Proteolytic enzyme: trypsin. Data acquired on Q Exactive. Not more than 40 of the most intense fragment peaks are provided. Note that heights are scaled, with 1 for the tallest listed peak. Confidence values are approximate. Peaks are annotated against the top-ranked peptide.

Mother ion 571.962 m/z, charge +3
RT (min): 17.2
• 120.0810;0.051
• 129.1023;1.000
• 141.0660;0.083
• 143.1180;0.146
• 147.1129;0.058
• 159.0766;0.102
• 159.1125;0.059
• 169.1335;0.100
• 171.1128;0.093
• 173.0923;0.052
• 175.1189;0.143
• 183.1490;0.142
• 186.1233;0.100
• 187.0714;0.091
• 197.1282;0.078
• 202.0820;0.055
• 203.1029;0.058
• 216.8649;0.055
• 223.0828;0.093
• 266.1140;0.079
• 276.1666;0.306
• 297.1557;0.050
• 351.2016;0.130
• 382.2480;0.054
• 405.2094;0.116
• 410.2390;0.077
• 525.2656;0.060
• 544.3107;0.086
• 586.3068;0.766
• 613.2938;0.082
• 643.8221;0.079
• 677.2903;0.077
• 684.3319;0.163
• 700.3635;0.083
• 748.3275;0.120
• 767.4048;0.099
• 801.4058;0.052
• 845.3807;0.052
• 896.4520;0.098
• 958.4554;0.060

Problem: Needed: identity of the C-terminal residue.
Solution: R, that is, arginine.

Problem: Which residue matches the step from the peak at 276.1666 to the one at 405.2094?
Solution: That is a gap of 129.0428, so it matches glutamate (E) (residue mass 129.0426).

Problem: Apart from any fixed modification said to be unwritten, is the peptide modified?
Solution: Modifications to report: none.

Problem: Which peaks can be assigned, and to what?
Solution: [(586.3068, "y10++"), (276.1666, "y2"), (175.1189, "y1"), (405.2094, "y3"), (159.0766, "a2"), (187.0714, "b2"), (700.3635, "y12++"), (643.8221, "y11++"), (410.2390, "b4-H2O"), (525.2656, "b5-H2O"), (958.4554, "y8-NH3"), (845.3807, "y7-NH3"), (297.1557, "b3-H2O")]

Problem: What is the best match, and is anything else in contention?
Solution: EGKIDPVIGREDETR - 99%

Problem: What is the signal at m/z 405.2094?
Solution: The peak at m/z 405.2094 is y3: the last 3 residues (ETR), charge 1+.

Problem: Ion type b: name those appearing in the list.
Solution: b2.